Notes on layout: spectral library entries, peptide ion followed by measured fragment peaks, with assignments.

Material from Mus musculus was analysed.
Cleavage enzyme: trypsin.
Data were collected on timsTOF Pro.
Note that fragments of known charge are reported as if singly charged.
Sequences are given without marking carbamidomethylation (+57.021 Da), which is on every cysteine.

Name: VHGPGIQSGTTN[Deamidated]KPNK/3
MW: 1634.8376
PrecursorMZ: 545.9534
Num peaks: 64
229.1233 15
237.1341 14 b2
323.0544 21
335.1311 12
340.1991 11 y3-H2O
345.1756 22 int(TN[Deamidated]K)
358.2064 38 y3
396.2285 9
410.1972 13
439.1989 9
448.2314 14 b5
462.2474 18
474.1734 12
478.2157 11
486.2961 30 y4
507.5944 15
509.9263 13
533.3143 21
534.2821 16
534.3293 14
561.3143 100 b6
572.2579 13
586.1155 11
589.0322 10
601.3271 16 y5
612.2933 12
629.3452 14
630.3317 9
639.2911 7
657.8256 15
674.8513 10
677.2883 14
684.3027 10
689.3730 21 b7
691.8820 9
698.3311 9
702.3785 19 y6
703.3477 9
717.3831 14
756.1770 8
758.4034 7 b8-H2O
767.3240 9
777.3294 7
781.2143 9
803.4236 21 y7
816.4692 8
824.4280 8
830.3802 9
833.4305 9 b9
839.3784 6
855.4215 10
867.3681 7
877.3963 12
885.4410 5
901.8640 5
916.4191 6
930.4965 7
939.4816 7
947.4797 41 y9
949.4952 6
963.5187 11
1076.5593 12
1086.5458 5
1539.7568 27
ID confidence: 90%

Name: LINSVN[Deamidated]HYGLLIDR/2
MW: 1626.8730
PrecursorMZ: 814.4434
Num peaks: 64
227.1738 23 b2
275.1952 22
284.1200 15
289.1807 10
312.1740 12
315.1631 14
364.1420 30
410.2347 16 b4-H2O
412.2349 12
415.2427 14
417.1775 12
423.1814 18
456.2386 13
482.3017 12
494.2839 18
506.3205 23
509.2961 19
516.3124 12 y4
541.2345 11
548.2369 12
568.2565 14
573.2947 9
575.2221 11
576.3087 14
582.2454 16
597.3212 23
609.2751 14
635.8315 10 y11-NH3^2+
644.3317 43 y11^2+
646.3141 11
651.3026 14
686.4193 90 y6
699.3548 11
703.3674 10
706.8412 48
740.8461 12
748.8961 16 y13-H2O^2+
757.8975 28 y13^2+
758.4121 31
762.4400 15
771.3931 11
801.3735 11
830.3599 20
838.3814 23
849.4841 100 y7
850.4738 51
873.9250 11
874.4399 12
880.4616 19
886.4502 55
925.4303 10 b8-NH3
942.4857 10
986.5432 20 y8
987.5470 35
1000.4817 16
1056.5342 10
1056.5980 15
1059.5341 11
1084.5388 60 y9-NH3
1101.5695 94 y9
1154.3054 18
1383.7310 29
1384.7063 10 y12-NH3
1499.7520 10
ID confidence: 99%

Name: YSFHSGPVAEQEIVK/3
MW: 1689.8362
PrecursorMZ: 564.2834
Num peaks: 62
353.1186 23
360.2650 16
370.1159 24
370.2164 19
374.6773 21
375.6740 22
382.6319 21
409.2262 25
430.2137 17
453.2315 18
459.1831 17
460.1947 28
467.2109 20
471.1994 22
482.6437 24
488.3057 45 y4
516.5798 26
517.2889 28
529.1819 27
535.2278 35 b4
537.2358 23
558.2966 24
573.2780 31
581.3150 22
613.2763 42
616.3620 86 y5
634.3010 22
646.3076 28
651.2896 38 a6
661.2764 95 b6-H2O
673.3098 21
679.2853 74 b6
686.8148 21
700.8394 21
729.1857 17
745.4046 30 y6
764.3928 24 y14^2+
776.3277 13 b7
778.9767 18
783.3708 14
800.4255 14
816.4444 100 y7
818.4636 45
831.1924 19
842.3901 16
847.4220 28
849.4225 24
875.3973 14 b8
876.4000 15 b8 13C
884.4378 19
913.0050 5
913.4356 10
915.5278 5 y8
947.4667 14
965.4559 11
972.4393 10
972.5035 9
1053.5208 11
1070.5989 12
1093.4926 13
1159.6233 14
1179.5540 9
ID confidence: 99%

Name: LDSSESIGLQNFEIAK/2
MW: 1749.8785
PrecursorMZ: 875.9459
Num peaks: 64
286.1022 4
313.1344 4
316.1442 4 b3
331.2316 6 y3
374.1315 3
391.1465 5 int(SSES)
399.1838 4
401.1288 5
419.1455 5
451.1822 3
454.1856 5
460.2732 8 y4
468.2015 3
486.2198 5
487.2054 6
488.1586 5
504.2273 8 a5
514.2124 5 b5-H2O
519.2135 3
532.2211 9 b5
544.2147 3
549.2672 4
555.2394 3
560.2902 3
583.2408 12
601.2469 22 b6-H2O
607.3472 7 y5
619.2590 18 b6
672.3054 3
686.3336 4
689.3245 6
696.3193 10
704.3448 8 a7
714.3265 12 b7-H2O
721.3887 20 y6
732.3365 4 b7
753.3868 6 y14-NH3^2+
787.3928 2
789.3613 4 b8
803.4069 4
817.8475 3
827.9039 3
831.4163 6
849.4446 34 y7
867.9148 4
902.4564 5 b9
962.5319 19 y8
1002.5245 11 y9-NH3
1019.5517 100 y9
1021.5440 8
1132.6431 12 y10
1153.5262 2
1219.6688 18 y11
1221.6692 5
1348.7115 5 y12
1435.7375 5 y13
1505.6744 6
1524.7507 5
1541.6904 7
1652.8190 6
1707.8456 3
1714.8646 4
1750.7830 75
1752.8883 12
ID confidence: 99%